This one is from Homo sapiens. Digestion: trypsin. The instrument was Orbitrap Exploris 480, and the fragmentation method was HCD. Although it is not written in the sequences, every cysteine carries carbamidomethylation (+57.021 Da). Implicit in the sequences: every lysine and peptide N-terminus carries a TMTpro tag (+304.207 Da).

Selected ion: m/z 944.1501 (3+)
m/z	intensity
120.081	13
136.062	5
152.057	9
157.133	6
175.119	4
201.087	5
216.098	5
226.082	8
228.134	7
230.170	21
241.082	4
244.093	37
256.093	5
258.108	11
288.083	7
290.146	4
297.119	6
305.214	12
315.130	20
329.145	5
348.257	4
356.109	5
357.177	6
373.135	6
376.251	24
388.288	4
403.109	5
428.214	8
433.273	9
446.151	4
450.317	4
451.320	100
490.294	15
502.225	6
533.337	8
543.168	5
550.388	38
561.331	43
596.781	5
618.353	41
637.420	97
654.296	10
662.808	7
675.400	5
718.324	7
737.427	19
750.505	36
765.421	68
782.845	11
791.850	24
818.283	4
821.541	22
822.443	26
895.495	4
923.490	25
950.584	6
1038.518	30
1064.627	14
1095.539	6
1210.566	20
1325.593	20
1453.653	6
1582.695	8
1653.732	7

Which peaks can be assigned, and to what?
y1: 451.320
y2: 550.388
y3: 637.420
y4: 750.505
y5: 821.541
y6: 950.584
y7: 1064.627
b1: 376.251
b2: 433.273
b3: 490.294
b4: 561.331
b5: 618.353
b6: 765.421
b7: 822.443
b8: 923.490
b9: 1038.518
b10: 1095.539
b11: 1210.566
b12: 1325.593
b13: 1453.653
b14: 1582.695
b15: 1653.732
a1: 348.257
a4: 533.337
a6: 737.427
a8: 895.495
int EA: 201.087
int DQ-28: 216.098
int IN: 228.134
int DQ: 244.093
int QE: 258.108
int DGD: 288.083
int NEA-18: 297.119
int NEA: 315.130
int QEA: 329.145
int INE: 357.177
int DQE: 373.135
int DGDD: 403.109
int EAIN: 428.214
imm F: 120.081
cleaved tag: 305.214

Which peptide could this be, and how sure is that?
AGGAGFGTDGDDQEAINEAISVK (prob. 99%)

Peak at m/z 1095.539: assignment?
Peak m/z 1095.539 -> b10: the first 10 residues (AGGAGFGTDG), charge 1+.